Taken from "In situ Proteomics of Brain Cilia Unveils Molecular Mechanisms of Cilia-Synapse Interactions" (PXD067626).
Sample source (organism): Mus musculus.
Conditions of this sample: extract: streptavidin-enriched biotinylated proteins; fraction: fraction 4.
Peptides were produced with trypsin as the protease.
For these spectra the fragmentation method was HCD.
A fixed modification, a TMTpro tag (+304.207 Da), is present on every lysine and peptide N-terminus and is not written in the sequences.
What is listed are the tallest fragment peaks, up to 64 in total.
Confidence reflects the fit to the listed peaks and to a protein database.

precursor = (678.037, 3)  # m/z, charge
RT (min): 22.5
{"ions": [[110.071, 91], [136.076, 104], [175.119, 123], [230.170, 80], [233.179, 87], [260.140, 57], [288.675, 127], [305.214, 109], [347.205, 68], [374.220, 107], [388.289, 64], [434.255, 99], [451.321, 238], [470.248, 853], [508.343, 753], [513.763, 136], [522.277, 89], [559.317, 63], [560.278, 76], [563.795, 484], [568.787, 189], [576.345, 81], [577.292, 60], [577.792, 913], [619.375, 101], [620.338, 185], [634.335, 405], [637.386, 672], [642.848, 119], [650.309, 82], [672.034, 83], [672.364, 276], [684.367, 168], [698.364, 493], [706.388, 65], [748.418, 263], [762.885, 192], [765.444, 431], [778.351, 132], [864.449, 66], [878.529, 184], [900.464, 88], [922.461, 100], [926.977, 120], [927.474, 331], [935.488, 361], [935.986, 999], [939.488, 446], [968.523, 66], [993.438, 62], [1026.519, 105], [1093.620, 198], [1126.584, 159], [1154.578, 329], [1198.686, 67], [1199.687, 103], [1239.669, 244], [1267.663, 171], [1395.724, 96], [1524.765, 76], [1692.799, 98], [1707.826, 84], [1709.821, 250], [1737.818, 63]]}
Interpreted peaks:
  451.321 y1
  508.343 y2
  637.386 y3
  765.444 y4
  878.529 y5
  1093.620 y7
  576.345 b2
  288.675 b2(2+)
  939.488 b5
  470.248 b5(2+)
  1026.519 b6
  513.763 b6(2+)
  1154.578 b7
  577.792 b7(2+)
  1267.663 b8
  634.335 b8(2+)
  1395.724 b9
  698.364 b9(2+)
  1524.765 b10
  762.885 b10(2+)
  619.375 y3-H2O
  748.418 y4-NH3
  374.220 y4-H2O(2+)
  559.317 b2-NH3
  706.388 b3-NH3
  922.461 b5-NH3
  568.787 b7-H2O(2+)
  1126.584 a7
  1239.669 a8
  672.034 precursor-H2O(3+)
  672.364 precursor-NH3(3+)
  305.214 tag ion
Sequence: RDFTDSQLQEGK, near certain, 99%
Molecular formula: C75[13C]14H144N20[15N]4O29
Matched intensity: 64%
Source protein: Transgelin (Tagln, P37804)
Taxon: Mus musculus
Measured neutral mass: 2031.089 Da
Stretches of unproven order: R1-D2, F3-D5